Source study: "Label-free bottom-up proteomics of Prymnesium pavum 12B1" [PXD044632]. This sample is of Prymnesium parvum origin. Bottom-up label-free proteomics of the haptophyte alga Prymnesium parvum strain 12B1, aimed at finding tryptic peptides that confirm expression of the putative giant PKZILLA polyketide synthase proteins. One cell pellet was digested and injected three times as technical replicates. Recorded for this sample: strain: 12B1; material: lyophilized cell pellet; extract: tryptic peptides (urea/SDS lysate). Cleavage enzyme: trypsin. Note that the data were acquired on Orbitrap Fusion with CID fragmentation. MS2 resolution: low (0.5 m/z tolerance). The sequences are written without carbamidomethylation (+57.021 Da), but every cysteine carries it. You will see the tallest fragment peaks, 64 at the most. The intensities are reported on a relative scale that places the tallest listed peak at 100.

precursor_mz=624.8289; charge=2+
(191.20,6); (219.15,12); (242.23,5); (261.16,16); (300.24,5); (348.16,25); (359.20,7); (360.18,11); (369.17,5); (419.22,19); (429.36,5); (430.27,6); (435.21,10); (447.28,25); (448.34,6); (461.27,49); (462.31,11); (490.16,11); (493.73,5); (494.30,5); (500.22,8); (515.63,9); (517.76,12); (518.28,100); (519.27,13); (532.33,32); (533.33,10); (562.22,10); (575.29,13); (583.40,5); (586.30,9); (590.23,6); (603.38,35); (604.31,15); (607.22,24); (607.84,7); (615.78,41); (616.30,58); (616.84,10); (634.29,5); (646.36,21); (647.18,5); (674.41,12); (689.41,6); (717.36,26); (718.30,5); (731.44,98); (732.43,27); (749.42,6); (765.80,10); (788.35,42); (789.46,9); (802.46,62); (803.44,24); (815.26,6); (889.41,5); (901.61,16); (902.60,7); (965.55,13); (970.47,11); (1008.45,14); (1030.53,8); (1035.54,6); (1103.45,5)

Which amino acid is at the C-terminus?
Lysine, i.e. K.

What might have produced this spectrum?
FAEVAGAAATVNK
Confidence in the match: 0.99

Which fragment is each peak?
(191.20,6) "a2"; (219.15,12) "b2"; (242.23,5) "?"; (261.16,16) "y2"; (300.24,5) "?"; (348.16,25) "b3"; (359.20,7) "?"; (360.18,11) "y3"; (369.17,5) "?"; (419.22,19) "a4"; (429.36,5) "b4-H2O"; (430.27,6) "?"; (435.21,10) "?"; (447.28,25) "b4"; (448.34,6) "b4 isotope"; (461.27,49) "y4"; (462.31,11) "y4 isotope"; (490.16,11) "?"; (493.73,5) "?"; (494.30,5) "?"; (500.22,8) "b5-H2O"; (515.63,9) "?"; (517.76,12) "?"; (518.28,100) "b5"; (519.27,13) "b5 isotope"; (532.33,32) "y5"; (533.33,10) "y5 isotope"; (562.22,10) "?"; (575.29,13) "b6"; (583.40,5) "?"; (586.30,9) "y6-NH3"; (590.23,6) "?"; (603.38,35) "y6"; (604.31,15) "y6 isotope"; (607.22,24) "?"; (607.84,7) "?"; (615.78,41) "?"; (616.30,58) "precursor-H2O 2+"; (616.84,10) "?"; (634.29,5) "?"; (646.36,21) "b7"; (647.18,5) "b7 isotope"; (674.41,12) "y7"; (689.41,6) "a8"; (717.36,26) "b8"; (718.30,5) "b8 isotope"; (731.44,98) "y8"; (732.43,27) "y8 isotope"; (749.42,6) "?"; (765.80,10) "?"; (788.35,42) "b9"; (789.46,9) "b9 isotope"; (802.46,62) "y9"; (803.44,24) "y9 isotope"; (815.26,6) "?"; (889.41,5) "b10"; (901.61,16) "y10"; (902.60,7) "y10 isotope"; (965.55,13) "?"; (970.47,11) "b11-H2O"; (1008.45,14) "?"; (1030.53,8) "y11"; (1035.54,6) "?"; (1103.45,5) "?"

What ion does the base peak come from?
The peak at m/z 518.28 is the ion b5, which here means the first 5 residues (FAEVA), charge 1+.

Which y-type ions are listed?
y2, y3, y4, y5, y6, y7, y8, y9, y10 and y11.

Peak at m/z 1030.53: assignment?
The identity of the m/z 1030.53 peak is y11: the last 11 residues (EVAGAAATVNK), charge 1+.

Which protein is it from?
RRM domain-containing protein (AB1Y20_023566, A0AB34JER4), residues 416 to 428.